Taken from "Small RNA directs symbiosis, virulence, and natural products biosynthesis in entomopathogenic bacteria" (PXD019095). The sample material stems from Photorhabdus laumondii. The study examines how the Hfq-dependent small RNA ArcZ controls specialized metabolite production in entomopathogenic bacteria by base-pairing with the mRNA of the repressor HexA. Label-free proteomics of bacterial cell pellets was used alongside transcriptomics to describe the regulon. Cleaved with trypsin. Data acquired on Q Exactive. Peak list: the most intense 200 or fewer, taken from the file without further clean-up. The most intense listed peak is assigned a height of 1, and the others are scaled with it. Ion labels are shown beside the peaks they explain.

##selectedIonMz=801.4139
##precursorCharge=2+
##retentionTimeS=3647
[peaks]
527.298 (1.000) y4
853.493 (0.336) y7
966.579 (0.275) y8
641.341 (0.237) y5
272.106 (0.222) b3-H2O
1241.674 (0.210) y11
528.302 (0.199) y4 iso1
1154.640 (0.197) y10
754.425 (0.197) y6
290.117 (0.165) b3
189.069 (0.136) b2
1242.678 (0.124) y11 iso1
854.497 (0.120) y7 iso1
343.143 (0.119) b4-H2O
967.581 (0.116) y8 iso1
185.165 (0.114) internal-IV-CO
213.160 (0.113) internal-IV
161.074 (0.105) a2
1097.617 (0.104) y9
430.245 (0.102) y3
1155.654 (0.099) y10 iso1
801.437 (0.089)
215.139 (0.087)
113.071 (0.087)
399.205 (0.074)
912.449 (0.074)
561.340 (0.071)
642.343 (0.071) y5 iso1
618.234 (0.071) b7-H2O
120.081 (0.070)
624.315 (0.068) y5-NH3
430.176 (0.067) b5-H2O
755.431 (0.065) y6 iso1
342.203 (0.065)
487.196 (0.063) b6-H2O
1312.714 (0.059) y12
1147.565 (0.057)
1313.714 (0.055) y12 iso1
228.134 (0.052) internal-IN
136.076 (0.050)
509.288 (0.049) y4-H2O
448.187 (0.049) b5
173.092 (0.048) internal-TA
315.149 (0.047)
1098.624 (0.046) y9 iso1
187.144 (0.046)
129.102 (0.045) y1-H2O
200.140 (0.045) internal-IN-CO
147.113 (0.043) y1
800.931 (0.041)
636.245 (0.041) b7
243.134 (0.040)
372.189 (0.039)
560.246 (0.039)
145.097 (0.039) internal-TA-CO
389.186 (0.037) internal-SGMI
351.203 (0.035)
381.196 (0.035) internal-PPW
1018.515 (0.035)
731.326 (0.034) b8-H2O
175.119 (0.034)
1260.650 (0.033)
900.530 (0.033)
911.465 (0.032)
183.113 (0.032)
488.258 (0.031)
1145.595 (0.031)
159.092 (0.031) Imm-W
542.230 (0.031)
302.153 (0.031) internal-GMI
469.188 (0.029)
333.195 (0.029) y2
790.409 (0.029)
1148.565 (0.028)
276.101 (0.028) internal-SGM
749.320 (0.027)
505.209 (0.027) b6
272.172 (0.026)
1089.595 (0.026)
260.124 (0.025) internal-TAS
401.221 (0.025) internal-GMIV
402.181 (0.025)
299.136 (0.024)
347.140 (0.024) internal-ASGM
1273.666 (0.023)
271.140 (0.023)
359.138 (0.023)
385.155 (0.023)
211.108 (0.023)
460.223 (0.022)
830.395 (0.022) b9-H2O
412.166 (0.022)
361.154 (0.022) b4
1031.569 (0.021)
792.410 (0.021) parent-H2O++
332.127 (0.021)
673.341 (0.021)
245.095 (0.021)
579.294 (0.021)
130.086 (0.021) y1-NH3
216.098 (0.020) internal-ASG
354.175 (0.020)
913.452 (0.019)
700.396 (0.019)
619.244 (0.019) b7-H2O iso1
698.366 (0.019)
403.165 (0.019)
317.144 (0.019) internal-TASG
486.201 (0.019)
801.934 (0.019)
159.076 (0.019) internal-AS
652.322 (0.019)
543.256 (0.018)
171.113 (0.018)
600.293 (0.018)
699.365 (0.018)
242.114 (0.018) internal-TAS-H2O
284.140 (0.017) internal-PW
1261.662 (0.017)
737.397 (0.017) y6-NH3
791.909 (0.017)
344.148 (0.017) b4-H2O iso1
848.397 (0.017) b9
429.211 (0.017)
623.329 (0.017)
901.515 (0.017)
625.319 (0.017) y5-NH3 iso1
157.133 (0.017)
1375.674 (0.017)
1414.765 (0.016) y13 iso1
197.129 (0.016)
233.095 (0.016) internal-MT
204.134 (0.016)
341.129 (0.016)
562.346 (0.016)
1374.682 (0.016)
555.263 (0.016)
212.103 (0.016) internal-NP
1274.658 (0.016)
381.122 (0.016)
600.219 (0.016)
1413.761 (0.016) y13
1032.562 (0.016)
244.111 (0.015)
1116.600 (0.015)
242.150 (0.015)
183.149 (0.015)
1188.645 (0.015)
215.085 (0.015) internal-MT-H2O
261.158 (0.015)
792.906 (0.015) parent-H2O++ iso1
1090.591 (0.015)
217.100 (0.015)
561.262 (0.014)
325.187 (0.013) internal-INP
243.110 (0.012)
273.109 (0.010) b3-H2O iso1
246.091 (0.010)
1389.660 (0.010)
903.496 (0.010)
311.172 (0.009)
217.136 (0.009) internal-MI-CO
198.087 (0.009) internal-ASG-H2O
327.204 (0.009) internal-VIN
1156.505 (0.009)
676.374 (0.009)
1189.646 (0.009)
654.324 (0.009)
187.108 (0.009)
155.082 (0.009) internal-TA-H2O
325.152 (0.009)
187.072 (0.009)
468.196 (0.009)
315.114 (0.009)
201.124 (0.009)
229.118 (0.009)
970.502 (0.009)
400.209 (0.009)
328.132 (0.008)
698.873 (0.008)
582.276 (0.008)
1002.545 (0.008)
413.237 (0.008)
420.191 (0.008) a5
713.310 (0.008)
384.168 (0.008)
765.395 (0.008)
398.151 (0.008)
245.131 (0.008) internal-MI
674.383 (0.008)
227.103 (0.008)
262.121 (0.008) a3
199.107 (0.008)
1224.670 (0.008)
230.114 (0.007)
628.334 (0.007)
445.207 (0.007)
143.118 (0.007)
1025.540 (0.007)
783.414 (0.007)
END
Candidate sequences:
- GMTASGMIVINPPWK [99%]
Formula: C72H116N18O19S2; Precursor mass error: +1.7 ppm; Matched intensity: 69%; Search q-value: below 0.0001; Protein's organism: Photorhabdus laumondii; Residues whose order the peaks leave open: G1-M2